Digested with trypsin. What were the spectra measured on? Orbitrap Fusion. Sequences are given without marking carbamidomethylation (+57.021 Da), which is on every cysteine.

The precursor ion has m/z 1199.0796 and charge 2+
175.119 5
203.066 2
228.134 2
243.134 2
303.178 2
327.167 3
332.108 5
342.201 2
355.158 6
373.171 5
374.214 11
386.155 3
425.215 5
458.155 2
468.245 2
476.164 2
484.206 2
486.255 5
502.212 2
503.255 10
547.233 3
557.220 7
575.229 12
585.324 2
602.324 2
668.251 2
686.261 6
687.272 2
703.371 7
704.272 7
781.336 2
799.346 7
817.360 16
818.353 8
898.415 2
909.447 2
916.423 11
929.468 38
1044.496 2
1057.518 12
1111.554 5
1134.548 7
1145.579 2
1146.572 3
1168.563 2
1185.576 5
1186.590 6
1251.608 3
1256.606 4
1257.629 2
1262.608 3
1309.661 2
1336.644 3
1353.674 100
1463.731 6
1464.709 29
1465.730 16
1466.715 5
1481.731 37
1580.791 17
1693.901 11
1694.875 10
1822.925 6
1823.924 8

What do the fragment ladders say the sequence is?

The uncharged mass of the precursor at m/z 1199.0796 (2+) is 2396.145 Da.

From a start of water plus a proton (19.018), the y ions read from the C-terminal end:
y1 175.119: +156.101 = R
y2 303.178: +128.059 = Q
y3 374.214: +71.036 = A
y4 503.255: +129.041 = E
y5 602.324: +99.069 = V
y6 703.371: +101.047 = T
y8 929.468: +226.097 = a mass that would fit E + P
y9 1057.518: +128.050 = Q
y10 1185.576: +128.058 = Q
y12 1353.674: +168.098 = a mass that would fit A + P
y13 1481.731: +128.057 = Q
y14 1580.791: +99.060 = V
y16 1822.925: +242.134 = a mass that would fit E + L/I, or K + N
Last y -> MH+ (whole peptide): 574.23 = residues left unassigned

b series (read from the N-terminus; start 1.007, a proton):
b2 203.066: +202.059 = a mass that would fit A + M, or D + S
b3 332.108: +129.042 = E
b5 476.164: +144.056 = a mass that would fit G + S
b6 575.229: +99.065 = V
b7 704.272: +129.043 = E
b8 817.360: +113.088 = L/I
b9 916.423: +99.063 = V

What the steps support is <gap 202.059>E<gap 144.056>VELVQ<gap 168.098>QQ<gap 226.097>TVEAQR; they leave the rest open. Each L may be isoleucine.

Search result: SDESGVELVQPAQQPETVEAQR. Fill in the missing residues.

Gap 202.059 -> SD (202.059)
Gap 144.056 -> SG (144.053)
Gap 168.098 -> PA (168.090)
Gap 226.097 -> PE (226.095)
Whole peptide: calculated 2396.146 Da, measured 2396.145.

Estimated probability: 99%
Identified fragments: 175.119: y1; 203.066: b2; 228.134: int(VQ); 243.134: int(EL); 303.178: y2; 332.108: b3; 342.201: int(VEL); 355.158: int(QPE); 373.171: int(ESGV); 374.214: y3; 425.215: int(QPAQ); 458.155: b5-H2O; 476.164: b5; 503.255: y4; 547.233: a6; 557.220: b6-H2O; 575.229: b6; 602.324: y5; 686.261: b7-H2O; 703.371: y6; 704.272: b7; 799.346: b8-H2O; 817.360: b8; 898.415: b9-H2O; 916.423: b9; 929.468: y8; 1057.518: y9; 1168.563: y10-NH3; 1185.576: y10; 1336.644: y12-NH3; 1353.674: y12; 1463.731: y13-H2O; 1464.709: y13-NH3; 1481.731: y13; 1580.791: y14; 1822.925: y16; 1823.924: y16 13C